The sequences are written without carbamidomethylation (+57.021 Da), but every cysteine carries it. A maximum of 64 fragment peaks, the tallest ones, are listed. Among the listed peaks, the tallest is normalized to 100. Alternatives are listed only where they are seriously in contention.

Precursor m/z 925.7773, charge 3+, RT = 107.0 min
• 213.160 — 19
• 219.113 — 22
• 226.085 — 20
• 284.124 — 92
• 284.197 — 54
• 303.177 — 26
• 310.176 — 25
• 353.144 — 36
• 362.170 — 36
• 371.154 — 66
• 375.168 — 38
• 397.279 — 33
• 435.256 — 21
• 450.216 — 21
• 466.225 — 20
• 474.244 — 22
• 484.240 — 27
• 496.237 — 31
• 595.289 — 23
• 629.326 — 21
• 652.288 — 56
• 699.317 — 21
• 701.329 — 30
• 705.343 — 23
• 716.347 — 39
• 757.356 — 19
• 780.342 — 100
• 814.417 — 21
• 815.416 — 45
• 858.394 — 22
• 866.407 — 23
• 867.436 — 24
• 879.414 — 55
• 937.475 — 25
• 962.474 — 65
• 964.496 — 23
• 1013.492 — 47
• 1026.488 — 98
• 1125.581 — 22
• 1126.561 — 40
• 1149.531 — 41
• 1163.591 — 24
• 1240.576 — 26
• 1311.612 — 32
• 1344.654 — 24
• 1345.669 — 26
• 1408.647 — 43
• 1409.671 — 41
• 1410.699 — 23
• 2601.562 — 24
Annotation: internal PAD at 284.124, y2 at 303.177, internal DVF at 362.170, b4-H2O at 371.154, internal ITC at 375.168, y3 at 450.216, b5-H2O at 484.240, internal PADVFV at 629.326, y4 at 652.288, y5-CH4SO at 716.347, y5 at 780.342, y6-CH4SO at 815.416, b8-H2O at 858.394, y6 at 879.414, y7 at 1026.488, y9 at 1240.576, y10 at 1311.612, y11 at 1408.647
Leading candidate: ESATITCLVTGFSPADVFVQW(+15.99)M(+15.99)QR, tentative, 40%
Measured neutral mass: 2774.310 Da

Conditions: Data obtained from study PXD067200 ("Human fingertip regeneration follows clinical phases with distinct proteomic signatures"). Sample: Homo sapiens. Wound fluid proteins separated by gel; gel regions excised, reduced, alkylated, in-gel trypsin digested; retention time peptide standards spiked; nano-LC with trap column, 90 min gradient; Q Exactive HF data-dependent acquisition, label-free. The digestion used trypsin. Spectra from Q Exactive HF.